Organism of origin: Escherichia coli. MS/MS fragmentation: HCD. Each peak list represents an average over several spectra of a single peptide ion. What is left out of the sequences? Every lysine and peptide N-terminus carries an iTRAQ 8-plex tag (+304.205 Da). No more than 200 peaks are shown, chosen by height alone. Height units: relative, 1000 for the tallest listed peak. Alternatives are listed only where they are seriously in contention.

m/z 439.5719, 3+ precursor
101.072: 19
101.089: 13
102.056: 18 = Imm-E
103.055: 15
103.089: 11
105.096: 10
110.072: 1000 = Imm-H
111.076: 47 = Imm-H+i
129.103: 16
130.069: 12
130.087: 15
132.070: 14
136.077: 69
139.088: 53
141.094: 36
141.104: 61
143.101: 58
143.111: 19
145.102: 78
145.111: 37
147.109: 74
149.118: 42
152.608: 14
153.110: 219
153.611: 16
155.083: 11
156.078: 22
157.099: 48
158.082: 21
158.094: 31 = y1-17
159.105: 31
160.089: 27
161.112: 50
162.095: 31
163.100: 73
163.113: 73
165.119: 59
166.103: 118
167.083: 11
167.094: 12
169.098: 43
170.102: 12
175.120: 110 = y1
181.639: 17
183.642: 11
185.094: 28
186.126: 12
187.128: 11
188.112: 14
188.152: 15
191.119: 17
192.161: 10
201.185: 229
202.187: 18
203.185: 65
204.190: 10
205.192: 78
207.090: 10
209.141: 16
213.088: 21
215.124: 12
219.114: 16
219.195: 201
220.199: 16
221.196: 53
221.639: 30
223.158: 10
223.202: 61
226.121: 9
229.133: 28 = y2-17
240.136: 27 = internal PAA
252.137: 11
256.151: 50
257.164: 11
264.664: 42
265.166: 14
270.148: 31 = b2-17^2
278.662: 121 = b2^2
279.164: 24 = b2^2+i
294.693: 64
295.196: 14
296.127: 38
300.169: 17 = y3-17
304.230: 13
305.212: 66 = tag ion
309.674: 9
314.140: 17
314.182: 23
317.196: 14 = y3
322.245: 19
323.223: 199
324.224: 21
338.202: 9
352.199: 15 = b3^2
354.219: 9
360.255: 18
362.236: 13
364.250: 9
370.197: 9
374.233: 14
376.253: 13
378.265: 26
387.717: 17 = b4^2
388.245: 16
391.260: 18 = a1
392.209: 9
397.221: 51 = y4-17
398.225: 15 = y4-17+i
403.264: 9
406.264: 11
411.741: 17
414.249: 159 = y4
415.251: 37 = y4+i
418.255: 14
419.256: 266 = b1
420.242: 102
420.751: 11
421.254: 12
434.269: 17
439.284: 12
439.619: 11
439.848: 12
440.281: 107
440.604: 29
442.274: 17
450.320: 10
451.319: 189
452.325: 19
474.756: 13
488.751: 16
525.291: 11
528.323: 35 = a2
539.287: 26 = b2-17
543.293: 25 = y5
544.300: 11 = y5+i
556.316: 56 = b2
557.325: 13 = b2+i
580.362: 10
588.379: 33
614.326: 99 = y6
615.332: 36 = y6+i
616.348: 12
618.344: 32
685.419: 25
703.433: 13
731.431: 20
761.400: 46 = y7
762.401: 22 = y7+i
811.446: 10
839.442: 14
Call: NHFAEPAAR (99%)
Molecular formula: C51[13C]7H89N18[15N]O16; Theoretical neutral mass: 1315.6940 Da; Intensity explained: 38%; Protein: DNA mismatch repair protein MutL (mutL, P23367); Location: 361-369; Protein's organism: Escherichia coli